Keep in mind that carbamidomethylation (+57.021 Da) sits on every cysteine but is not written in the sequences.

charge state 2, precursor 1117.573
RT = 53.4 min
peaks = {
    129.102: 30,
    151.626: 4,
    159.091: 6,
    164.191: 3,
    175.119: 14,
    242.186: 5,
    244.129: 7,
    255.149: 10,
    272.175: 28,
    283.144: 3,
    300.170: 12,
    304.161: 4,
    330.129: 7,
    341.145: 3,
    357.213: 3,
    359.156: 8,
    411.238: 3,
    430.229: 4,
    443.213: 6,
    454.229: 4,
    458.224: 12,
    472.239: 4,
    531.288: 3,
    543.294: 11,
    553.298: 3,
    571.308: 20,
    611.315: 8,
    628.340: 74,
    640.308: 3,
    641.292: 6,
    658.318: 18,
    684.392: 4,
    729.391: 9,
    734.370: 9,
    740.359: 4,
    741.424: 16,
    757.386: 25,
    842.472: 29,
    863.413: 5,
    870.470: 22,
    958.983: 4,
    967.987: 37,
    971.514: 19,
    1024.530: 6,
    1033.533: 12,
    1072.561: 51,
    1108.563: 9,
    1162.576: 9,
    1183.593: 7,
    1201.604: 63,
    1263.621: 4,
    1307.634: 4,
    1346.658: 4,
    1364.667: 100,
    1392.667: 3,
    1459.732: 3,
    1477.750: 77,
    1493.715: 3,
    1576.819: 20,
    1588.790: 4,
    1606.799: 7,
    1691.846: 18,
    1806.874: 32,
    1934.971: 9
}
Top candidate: WLKDDVLYETETLPNLER
How sure: almost certain, 99%
Alternative assignments: none
Chemical formula: C101H156N24O33
Explained intensity: 89%
From protein: Myomesin-2 (MYOM2, P54296)
Location: 1163-1180
Species: Homo sapiens
Peak assignments:
1364.667 y11
1477.750 y12
628.340 y5
1201.604 y10
1072.561 y9
967.987 y16 2+
1806.874 y15
842.472 y7
272.175 a2
757.386 b6
870.470 b7
1576.819 y13
971.514 y8
1691.846 y14
658.318 b5
741.424 y6
175.119 y1
1033.533 b8
300.170 b2
458.224 internal KDDV
543.294 b4
1934.971 y16
1162.576 b9
729.391 a6
1108.563 precursor-H2O 2+
359.156 internal KDD
611.315 y5-NH3
1606.799 b13
330.129 internal DDV
1183.593 y10-H2O
244.129 internal KD
1024.530 y17 2+
159.091 W immonium
443.213 internal DDVL
641.292 b5-NH3
242.186 internal LK
304.161 y2
740.359 b6-NH3
1588.790 b13-H2O
472.239 internal LKDD
454.229 internal PNLE
958.983 y16-H2O 2+
1263.621 b10
1346.658 y11-H2O
1392.667 b11
531.288 y4
640.308 b5-H2O
357.213 internal LKD
411.238 b3-NH3
1459.732 y12-H2O
1493.715 b12

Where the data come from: Source organism: Homo sapiens. Conditions of this sample: material: right atrium biopsy; clinical group: mitral valve regurgitation; fraction: 1. Proteins were digested with trypsin. How were the spectra acquired? On Q Exactive, using HCD.